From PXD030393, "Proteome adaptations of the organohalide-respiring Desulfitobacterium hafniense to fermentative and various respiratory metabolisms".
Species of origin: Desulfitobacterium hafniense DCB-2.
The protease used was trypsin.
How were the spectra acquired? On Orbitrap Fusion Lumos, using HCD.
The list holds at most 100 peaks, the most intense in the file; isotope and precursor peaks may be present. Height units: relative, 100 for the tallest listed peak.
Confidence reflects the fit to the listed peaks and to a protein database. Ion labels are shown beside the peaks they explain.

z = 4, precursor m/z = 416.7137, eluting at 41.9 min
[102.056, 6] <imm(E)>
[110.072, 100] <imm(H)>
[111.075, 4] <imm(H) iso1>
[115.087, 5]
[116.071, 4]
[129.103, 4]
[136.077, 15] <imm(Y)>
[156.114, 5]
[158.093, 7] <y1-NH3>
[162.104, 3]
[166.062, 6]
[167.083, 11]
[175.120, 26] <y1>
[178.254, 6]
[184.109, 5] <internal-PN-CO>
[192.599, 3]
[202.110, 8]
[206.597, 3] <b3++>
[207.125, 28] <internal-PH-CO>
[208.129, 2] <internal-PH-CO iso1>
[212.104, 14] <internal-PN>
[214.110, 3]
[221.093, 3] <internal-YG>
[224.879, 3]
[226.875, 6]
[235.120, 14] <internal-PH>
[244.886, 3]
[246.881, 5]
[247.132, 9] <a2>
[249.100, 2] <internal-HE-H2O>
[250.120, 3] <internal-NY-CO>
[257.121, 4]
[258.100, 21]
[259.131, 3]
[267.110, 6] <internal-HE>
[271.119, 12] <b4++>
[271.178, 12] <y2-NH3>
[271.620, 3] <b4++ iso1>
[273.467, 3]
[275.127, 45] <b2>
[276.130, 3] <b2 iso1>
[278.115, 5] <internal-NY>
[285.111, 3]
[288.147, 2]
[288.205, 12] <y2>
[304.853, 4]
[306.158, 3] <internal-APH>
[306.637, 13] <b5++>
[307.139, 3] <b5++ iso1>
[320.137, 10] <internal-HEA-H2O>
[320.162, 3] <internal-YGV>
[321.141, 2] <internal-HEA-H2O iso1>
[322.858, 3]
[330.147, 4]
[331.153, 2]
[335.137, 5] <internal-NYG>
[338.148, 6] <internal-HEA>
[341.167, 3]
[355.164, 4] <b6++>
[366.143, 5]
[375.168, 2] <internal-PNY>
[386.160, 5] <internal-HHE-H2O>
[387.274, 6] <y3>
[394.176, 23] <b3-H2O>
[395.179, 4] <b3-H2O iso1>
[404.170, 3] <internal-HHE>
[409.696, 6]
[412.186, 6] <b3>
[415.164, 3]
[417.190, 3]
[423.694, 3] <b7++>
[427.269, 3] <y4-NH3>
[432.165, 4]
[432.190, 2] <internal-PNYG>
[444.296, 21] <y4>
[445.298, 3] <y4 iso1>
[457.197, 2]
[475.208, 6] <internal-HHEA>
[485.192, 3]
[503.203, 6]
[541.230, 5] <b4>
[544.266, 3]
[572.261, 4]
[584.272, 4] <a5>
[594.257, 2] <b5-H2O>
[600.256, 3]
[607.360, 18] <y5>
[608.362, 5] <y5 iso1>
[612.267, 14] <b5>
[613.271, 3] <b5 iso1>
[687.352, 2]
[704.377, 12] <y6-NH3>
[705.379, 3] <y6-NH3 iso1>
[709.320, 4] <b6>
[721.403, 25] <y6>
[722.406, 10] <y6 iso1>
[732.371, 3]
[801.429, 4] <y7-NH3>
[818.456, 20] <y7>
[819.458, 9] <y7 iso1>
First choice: HHHEAPHPNYGVLR
Reliability: secure, 99%
Mods: none
Formula: C74H106N26O19
Calculated monoisotopic mass: 1662.8128 Da
Mass error: +7.8 ppm
Explained intensity: 78%
Protein: Metal dependent phosphohydrolase (Dhaf_4392, B8FVJ5)
Neutral mass: 1662.826 Da
Order not shown by the fragments: none